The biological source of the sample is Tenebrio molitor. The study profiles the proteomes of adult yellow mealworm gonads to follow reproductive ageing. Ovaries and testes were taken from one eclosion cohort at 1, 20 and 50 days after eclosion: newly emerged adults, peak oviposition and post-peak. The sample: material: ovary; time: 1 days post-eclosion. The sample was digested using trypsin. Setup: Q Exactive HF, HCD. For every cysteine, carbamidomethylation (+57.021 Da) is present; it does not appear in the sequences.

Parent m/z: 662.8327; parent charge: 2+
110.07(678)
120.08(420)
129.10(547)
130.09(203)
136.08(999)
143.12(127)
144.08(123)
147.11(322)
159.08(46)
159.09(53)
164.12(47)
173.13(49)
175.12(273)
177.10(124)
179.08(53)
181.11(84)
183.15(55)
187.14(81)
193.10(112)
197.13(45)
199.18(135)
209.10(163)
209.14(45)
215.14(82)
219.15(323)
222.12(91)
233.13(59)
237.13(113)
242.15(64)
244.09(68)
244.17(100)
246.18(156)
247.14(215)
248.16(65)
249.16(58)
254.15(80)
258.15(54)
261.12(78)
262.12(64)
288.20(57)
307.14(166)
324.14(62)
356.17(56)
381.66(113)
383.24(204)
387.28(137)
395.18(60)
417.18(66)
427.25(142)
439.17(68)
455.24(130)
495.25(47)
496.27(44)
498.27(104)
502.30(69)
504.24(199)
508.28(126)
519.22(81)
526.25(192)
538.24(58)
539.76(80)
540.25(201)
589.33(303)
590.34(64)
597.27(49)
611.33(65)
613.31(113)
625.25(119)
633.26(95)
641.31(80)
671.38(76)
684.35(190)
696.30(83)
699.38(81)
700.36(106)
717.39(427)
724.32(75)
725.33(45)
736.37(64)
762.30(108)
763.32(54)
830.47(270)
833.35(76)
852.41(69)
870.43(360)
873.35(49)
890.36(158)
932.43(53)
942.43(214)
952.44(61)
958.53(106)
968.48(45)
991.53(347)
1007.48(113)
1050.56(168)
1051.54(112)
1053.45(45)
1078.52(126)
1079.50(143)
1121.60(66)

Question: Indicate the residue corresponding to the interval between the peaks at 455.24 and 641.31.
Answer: Spacing 186.07 -> tryptophan (W), residue mass 186.08.

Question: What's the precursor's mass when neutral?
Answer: By the relation M = (m/z − 1.00728) × 2, M is 1323.651 Da.

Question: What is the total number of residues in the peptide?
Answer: 10 residues in total.

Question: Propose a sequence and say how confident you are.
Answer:
1) VFAHWWDHVK - confident

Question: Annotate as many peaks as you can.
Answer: 147.11 y1; 246.18 y2; 383.24 y3; 498.27 y4; 684.35 y5; 870.43 y6; 1007.48 y7; 504.24 y7^2; 1078.52 y8; 539.76 y8^2; 247.14 b2; 455.24 b4; 641.31 b5; 942.43 b7; 540.25 b8^2; 129.10 y1-H2O; 130.09 y1-NH3; 852.41 y6-H2O; 495.25 y7-H2O^2; 219.15 a2; 427.25 a4; 356.17 internal FAH; 395.18 internal AHW; 439.17 internal WDH; 538.24 internal WDHV; 625.25 internal HWWD; 110.07 immonium H; 120.08 immonium F; 159.09 immonium W

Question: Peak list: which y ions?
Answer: y1, y2, y3, y4, y5, y6, y7 and y8.

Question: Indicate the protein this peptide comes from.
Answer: Vitellogenin domain-containing protein (GEV33_012923, A0A8J6H863), residues 2625 to 2634; it is shared, with other genes numbering 1.

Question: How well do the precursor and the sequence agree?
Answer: Error -0.3 ppm vs. calculated m/z 662.8329.